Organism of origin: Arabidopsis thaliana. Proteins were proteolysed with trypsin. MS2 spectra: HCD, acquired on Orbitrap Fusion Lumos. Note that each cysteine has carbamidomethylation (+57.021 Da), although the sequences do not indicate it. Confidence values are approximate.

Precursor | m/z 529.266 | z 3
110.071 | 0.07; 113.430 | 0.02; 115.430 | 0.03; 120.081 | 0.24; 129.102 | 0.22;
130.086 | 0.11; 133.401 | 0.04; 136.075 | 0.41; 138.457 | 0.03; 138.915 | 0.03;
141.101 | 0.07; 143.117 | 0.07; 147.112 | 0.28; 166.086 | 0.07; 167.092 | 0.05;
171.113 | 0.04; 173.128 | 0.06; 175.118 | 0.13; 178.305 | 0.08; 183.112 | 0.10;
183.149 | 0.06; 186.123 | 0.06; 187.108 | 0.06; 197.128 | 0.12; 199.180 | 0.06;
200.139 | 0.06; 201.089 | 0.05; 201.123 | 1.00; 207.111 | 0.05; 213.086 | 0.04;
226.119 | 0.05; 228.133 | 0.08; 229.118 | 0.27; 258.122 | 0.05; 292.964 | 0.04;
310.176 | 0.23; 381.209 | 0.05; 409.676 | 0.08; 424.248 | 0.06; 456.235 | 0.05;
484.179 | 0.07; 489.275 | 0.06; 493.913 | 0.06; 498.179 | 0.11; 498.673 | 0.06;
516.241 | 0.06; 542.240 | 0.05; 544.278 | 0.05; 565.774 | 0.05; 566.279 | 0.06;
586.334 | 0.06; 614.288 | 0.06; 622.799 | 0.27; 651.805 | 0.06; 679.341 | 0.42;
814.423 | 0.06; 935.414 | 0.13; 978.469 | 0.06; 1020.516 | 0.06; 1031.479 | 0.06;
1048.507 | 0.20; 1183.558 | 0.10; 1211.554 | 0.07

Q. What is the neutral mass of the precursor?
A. Neutral mass = 3 × (m/z − 1.00728) = 1584.776 Da.

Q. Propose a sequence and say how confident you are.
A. DLLNVSRDEYAYK [99%]

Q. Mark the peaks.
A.
129.102  y1-H2O
130.086  y1-NH3
136.075  imm Y
147.112  y1
187.108  int(VS)
200.139  int(LN-CO)
201.123  a2
228.133  int(LN)
229.118  b2
310.176  y2
381.209  y3
516.241  y8++
544.278  y4
565.774  y9++
566.279  y9++ iso1
614.288  y10-NH3++
622.799  y10++
679.341  y11++
1031.479  y8

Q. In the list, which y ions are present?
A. y1, y2, y3, y4, y8, y9, y10 and y11.

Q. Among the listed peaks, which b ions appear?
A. b2.

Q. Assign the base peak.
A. The peak at m/z 201.123 belongs to a2, i.e. the first 2 residues (DL), charge 1+, minus CO.

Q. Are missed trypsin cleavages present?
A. 1, after R7.